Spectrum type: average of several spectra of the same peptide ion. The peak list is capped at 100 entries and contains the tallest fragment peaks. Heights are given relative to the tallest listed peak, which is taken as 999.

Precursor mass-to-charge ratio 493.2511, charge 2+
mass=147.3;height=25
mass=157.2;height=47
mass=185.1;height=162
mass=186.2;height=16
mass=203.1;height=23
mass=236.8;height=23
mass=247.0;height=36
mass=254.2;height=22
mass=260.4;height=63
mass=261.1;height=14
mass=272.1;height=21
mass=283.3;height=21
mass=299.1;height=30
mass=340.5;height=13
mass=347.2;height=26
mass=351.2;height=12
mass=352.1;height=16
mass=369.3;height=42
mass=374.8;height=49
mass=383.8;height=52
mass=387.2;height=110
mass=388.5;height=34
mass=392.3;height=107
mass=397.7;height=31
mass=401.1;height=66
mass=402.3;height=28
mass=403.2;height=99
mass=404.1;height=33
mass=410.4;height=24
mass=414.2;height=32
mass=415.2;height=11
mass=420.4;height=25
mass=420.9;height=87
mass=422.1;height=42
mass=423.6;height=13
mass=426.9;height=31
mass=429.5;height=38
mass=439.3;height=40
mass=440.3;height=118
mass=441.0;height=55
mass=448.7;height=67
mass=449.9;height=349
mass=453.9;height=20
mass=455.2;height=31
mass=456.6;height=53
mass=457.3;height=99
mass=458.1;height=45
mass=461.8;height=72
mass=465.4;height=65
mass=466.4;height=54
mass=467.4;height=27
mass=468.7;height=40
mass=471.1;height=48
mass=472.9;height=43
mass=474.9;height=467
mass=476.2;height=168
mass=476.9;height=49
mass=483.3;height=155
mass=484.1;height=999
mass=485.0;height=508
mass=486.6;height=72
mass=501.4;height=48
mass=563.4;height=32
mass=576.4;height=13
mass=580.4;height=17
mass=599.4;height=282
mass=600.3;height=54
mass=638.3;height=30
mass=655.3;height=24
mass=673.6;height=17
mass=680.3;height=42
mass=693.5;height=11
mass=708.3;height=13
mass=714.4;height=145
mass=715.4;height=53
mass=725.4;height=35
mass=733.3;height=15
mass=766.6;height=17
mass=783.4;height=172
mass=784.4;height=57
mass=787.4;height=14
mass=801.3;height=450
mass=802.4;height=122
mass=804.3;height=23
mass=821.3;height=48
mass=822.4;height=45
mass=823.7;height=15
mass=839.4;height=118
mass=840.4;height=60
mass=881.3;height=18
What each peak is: 599.4 y_5, 714.4 y_6 +D, 801.3 y_7 +S, 449.9 y_8²⁺ +P, 185.1 b_2 +SP, 272.1 b_3 +S, 387.2 b_4 +D, 839.4 b_8, 783.4 y_7-H2O, 392.3 y_7-H2O²⁺, 254.2 b_3-H2O, 483.3 b_5-H2O, 821.3 b_8-H2O, 157.2 a_2, 484.1 prec-H2O²⁺, 600.3 y_5 iso1, 715.4 y_6 iso1, 802.4 y_7 iso1, 840.4 b_8 iso1
Peptide candidates: {"SPSDNPQIK": 0.99}
Modifications: none | Chemical formula: C41H68N12O16 | Calculated mass: 984.4876 Da | Order taken from the database: N5-I8

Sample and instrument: Biological source: Schizosaccharomyces pombe. Fragmentation was done with CID. Fragment m/z values are accurate only to about 0.5.